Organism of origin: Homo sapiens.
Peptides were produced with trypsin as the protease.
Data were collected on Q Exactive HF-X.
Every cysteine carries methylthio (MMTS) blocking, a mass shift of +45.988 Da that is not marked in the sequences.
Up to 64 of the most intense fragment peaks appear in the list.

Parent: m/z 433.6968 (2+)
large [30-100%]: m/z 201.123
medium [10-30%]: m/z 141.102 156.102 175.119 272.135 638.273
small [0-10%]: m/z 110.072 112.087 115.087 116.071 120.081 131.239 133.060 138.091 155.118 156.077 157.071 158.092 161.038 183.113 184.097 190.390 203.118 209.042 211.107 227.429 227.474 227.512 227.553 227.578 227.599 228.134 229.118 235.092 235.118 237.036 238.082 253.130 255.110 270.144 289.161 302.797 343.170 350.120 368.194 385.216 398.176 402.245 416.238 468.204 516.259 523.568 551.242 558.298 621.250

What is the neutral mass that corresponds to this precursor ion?
The expression (m/z − 1.00728) × 2 evaluates to 865.379 Da.

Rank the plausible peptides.
1. DISCLNR	0.98

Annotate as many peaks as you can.
- 112.087: imm R-NH3
- 158.092: y(1)-NH3
- 175.119: y(1)
- 201.123: a(2)
- 209.042: internal SC-CO
- 211.107: b(2)-H2O
- 228.134: internal LN
- 229.118: b(2)
- 237.036: internal SC
- 272.135: y(2)-NH3
- 289.161: y(2)
- 350.120: internal ISC
- 385.216: y(3)-NH3
- 402.245: y(3)
- 551.242: y(4)
- 621.250: y(5)-NH3
- 638.273: y(5)

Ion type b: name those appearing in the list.
b2.

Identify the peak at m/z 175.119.
The peak at m/z 175.119 comes from y(1), that is, the last residue (R), charge 1+.

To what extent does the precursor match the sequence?
+0.5 ppm, based on a calculated m/z of 433.6966.

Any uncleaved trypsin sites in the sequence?
No.